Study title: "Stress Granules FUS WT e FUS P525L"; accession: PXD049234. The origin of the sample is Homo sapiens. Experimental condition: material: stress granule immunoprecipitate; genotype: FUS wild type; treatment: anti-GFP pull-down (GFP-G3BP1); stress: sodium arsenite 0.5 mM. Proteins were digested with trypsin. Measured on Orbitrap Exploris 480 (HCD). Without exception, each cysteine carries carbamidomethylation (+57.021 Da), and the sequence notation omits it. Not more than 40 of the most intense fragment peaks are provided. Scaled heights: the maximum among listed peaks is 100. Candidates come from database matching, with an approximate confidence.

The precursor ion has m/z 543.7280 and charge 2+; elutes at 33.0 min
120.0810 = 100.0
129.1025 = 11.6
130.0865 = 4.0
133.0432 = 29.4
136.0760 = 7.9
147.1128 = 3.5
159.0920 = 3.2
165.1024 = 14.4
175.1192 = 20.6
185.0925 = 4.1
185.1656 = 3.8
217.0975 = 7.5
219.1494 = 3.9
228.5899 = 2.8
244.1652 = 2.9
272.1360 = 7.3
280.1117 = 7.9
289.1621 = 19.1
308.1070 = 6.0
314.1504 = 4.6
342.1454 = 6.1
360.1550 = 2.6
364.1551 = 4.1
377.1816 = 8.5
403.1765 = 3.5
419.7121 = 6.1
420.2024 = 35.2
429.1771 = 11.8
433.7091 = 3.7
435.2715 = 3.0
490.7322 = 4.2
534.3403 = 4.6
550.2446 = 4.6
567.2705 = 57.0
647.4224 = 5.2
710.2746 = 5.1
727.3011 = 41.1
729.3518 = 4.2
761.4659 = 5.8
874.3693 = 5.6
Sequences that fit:
#1 (pyro)-QTFCFMNR [99%]
Modified residues: cyclisation to pyroglutamate on the N-terminus; Molecular formula: C47H67N13O13S2; Explained intensity: 76%; Backbone bonds with an ion: 6 of 7; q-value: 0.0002; Protein match: Actin filament-associated protein 1 (AFAP1, Q8N556); Residues: 468-475; Protein's organism: Homo sapiens; Order taken from the database: Q1-T2
Labelled peaks:
120.0810 = 100.0 = F immonium
129.1025 = 11.6 = ?
130.0865 = 4.0 = ?
133.0432 = 29.4 = C(cam) immonium
136.0760 = 7.9 = ?
147.1128 = 3.5 = ?
159.0920 = 3.2 = ?
165.1024 = 14.4 = ?
175.1192 = 20.6 = y1
185.0925 = 4.1 = a2
185.1656 = 3.8 = ?
217.0975 = 7.5 = ?
219.1494 = 3.9 = ?
228.5899 = 2.8 = ?
244.1652 = 2.9 = ?
272.1360 = 7.3 = y2-NH3
280.1117 = 7.9 = internal FC-CO
289.1621 = 19.1 = y2
308.1070 = 6.0 = internal FC
314.1504 = 4.6 = ?
342.1454 = 6.1 = b3-H2O
360.1550 = 2.6 = b3
364.1551 = 4.1 = y5++
377.1816 = 8.5 = ?
403.1765 = 3.5 = y3-NH3
419.7121 = 6.1 = ?
420.2024 = 35.2 = y3
429.1771 = 11.8 = y6-NH3++
433.7091 = 3.7 = ?
435.2715 = 3.0 = ?
490.7322 = 4.2 = ?
534.3403 = 4.6 = ?
550.2446 = 4.6 = y4-NH3
567.2705 = 57.0 = y4
647.4224 = 5.2 = ?
710.2746 = 5.1 = y5-NH3
727.3011 = 41.1 = y5
729.3518 = 4.2 = ?
761.4659 = 5.8 = ?
874.3693 = 5.6 = y6